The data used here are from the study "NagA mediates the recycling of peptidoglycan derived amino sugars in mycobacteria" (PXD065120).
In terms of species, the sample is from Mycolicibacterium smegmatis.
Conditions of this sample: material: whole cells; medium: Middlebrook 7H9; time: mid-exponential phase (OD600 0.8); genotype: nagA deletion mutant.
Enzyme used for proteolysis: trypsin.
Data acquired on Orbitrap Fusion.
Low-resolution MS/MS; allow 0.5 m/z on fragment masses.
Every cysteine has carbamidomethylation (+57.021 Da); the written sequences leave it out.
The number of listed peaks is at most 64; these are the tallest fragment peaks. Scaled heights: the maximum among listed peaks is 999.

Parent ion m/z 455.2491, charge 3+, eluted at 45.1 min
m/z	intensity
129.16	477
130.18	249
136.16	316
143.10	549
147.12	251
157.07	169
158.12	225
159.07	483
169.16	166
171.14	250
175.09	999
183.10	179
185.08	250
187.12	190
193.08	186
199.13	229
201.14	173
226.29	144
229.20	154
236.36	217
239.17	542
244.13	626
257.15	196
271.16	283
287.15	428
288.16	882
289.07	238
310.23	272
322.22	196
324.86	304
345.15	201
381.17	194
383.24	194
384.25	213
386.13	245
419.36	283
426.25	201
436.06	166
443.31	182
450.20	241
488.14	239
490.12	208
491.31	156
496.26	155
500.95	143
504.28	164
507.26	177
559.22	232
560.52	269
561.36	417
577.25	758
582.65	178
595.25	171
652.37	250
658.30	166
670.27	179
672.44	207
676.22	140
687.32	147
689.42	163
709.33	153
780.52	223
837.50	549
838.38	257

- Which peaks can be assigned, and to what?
  m/z 147.12: y1
m/z 450.20: y3
m/z 652.37: y5
m/z 837.50: y8
m/z 419.36: y8^2
m/z 504.28: y10^2
m/z 244.13: b3
m/z 129.16: y1-H2O
m/z 838.38: y8 M+1

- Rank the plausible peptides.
  SGVLGLGGASDFRK [high]

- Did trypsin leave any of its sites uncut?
  The peptide has 1, after R13.

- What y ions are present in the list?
  y1, y3, y5, y8 and y10.

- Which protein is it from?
  Acetate kinase (ackA, A0QQK1), residues 252 to 265.

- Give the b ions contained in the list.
  b3.